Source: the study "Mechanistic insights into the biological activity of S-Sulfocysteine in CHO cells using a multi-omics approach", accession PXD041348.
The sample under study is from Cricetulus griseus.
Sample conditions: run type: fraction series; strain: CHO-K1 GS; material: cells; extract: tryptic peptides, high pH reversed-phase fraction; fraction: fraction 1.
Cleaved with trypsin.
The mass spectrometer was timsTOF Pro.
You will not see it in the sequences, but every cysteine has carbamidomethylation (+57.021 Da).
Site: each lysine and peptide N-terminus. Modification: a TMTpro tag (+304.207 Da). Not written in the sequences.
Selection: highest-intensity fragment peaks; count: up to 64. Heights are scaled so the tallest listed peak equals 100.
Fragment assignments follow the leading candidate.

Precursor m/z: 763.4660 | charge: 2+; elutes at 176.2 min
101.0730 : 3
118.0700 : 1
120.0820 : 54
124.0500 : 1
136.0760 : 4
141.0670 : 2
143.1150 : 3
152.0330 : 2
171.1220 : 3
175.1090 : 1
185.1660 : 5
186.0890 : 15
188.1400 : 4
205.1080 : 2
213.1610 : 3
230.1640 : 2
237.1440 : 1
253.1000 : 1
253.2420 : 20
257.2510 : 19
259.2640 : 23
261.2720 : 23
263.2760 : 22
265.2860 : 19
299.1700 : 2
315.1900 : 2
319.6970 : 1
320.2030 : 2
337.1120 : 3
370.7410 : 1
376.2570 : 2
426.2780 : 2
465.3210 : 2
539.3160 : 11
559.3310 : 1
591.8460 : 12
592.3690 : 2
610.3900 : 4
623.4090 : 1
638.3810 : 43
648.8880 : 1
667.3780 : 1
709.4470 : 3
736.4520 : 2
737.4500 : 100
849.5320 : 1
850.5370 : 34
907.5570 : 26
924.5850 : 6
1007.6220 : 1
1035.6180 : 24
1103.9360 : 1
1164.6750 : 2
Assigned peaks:
b1: 376.2570
b2: 539.3160
b3: 638.3810
b4: 737.4500
b5: 850.5370
b6: 907.5570
b7: 1035.6180
y2-H2O: 213.1610
b8-H2O: 1164.6750
a3: 610.3900
a7: 1007.6220
GQ internal: 186.0890
LGQ internal: 299.1700
imm(F): 120.0820
imm(Y): 136.0760
Interpretation: AYVVLGQFLVL
Estimated probability: 0.99
Molecular formula: C69[13C]7H121N13[15N]2O17; Precursor mass error: -4.3 ppm; Bond coverage: 7 of 10; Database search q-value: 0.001; Peptide ends: one end was not made by the enzyme; Residues whose order the peaks leave open: F8-L11